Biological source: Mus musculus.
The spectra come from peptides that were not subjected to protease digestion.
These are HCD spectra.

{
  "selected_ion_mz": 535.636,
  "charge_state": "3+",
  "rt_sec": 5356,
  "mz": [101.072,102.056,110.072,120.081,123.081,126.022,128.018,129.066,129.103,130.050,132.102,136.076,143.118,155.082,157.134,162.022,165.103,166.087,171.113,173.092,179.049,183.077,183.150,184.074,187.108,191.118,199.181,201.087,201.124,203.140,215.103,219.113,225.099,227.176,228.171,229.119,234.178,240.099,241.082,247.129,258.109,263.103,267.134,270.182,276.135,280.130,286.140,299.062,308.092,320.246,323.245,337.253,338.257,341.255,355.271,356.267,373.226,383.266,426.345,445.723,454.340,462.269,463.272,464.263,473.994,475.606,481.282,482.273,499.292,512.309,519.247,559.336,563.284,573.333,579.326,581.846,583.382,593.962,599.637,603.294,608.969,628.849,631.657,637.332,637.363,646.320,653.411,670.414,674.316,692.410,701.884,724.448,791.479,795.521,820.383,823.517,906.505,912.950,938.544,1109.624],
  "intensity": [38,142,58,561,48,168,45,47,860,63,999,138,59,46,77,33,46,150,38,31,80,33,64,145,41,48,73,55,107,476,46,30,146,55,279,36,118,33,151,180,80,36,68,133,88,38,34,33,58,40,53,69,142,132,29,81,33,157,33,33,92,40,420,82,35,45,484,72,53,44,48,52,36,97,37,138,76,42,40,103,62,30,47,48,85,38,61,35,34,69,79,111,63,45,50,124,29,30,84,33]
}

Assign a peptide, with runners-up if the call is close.
VKLIESKEAFQEAL
Confidence in the match: 0.99
Other possibilities: none

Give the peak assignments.
132.102  y1
120.081  imm. F
203.140  y2
228.171  b2
102.056  imm. E
341.255  b3
573.333  b10++
454.340  b4
637.363  b11++
701.884  b12++
583.382  b5
323.245  b3-H2O
101.072  imm. Q
670.414  b6
426.345  a4
628.849  b11-NH3++
355.271  internal-KLI

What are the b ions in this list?
b2, b3, b4, b5, b6, b10, b11 and b12.